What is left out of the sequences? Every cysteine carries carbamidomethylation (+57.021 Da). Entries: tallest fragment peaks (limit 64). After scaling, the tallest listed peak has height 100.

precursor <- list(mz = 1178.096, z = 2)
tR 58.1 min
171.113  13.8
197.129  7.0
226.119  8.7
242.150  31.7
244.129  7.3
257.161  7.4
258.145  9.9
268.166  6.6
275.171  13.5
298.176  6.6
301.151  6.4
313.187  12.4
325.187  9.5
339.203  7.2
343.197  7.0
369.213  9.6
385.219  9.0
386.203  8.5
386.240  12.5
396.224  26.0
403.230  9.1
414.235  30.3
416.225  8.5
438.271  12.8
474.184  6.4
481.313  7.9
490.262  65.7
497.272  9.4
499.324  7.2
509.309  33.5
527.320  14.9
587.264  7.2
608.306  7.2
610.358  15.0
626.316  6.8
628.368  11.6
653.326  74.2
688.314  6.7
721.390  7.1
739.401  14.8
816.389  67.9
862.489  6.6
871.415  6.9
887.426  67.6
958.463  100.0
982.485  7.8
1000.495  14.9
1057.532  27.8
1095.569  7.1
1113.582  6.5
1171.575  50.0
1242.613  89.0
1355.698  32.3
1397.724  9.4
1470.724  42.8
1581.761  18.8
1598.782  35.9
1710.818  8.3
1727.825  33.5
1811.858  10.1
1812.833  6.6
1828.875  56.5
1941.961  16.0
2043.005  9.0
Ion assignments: 958.463 (y8+), 1242.613 (y11+), 653.326 (y5+), 816.389 (y6+), 887.426 (y7+), 490.262 (y4+), 1828.875 (y16+), 1171.575 (y10+), 1470.724 (y13+), 1598.782 (y14+), 1727.825 (y15+), 509.309 (b6-H2O+), 1355.698 (y12+), 242.150 (b3+), 414.235 (b5+), 1057.532 (y9+), 396.224 (b5-H2O+), 1581.761 (y14-NH3+), 1941.961 (y17+), 610.358 (b7-H2O+), 527.320 (b6+), 1000.495 (b10+), 739.401 (b8-H2O+), 171.113 (b2+), 275.171 (y2+), 386.240 (a5+), 313.187 (b4+), 628.368 (b7+), 1811.858 (y16-NH3+), 258.145 (y2-NH3+), 1397.724 (b14+), 403.230 (y3+), 385.219 (y3-H2O+), 2043.005 (y18+), 226.119 (internal-AAT-H2O), 386.203 (y3-NH3+), 982.485 (b10-H2O+), 257.161 (y2-H2O+), 244.129 (internal-AAT), 499.324 (a6+), 1095.569 (b11-H2O+), 1113.582 (b11+), 474.184 (internal-TEQD)
Plausible peptides: {"GIAATLTEQDIANVAAYYSQQK": 0.99}
Modifications: none
Elemental formula: C103H163N27O36
Share of listed intensity explained: 88%
Bonds covered: 19 of 21
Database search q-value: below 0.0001
Protein: Cytochrome c (H16_A1120, Q0KCL0)
Neutral mass: 2354.177 Da
Order not shown by the fragments: G1-I2, Q21-K22

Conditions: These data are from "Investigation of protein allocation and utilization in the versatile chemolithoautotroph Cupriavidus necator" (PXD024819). The sample was sourced from Cupriavidus necator H16. Sample conditions: strain: H16 (DSM 428); genome: GCA_000009285.2; material: whole cells; setting: chemostat steady state; medium: minimal medium, ammonium limitation (fructose carbon source); dilution rate: 0.25 per hour. Enzyme used for proteolysis: trypsin. Mass spectrometer Q Exactive HF, fragmentation HCD.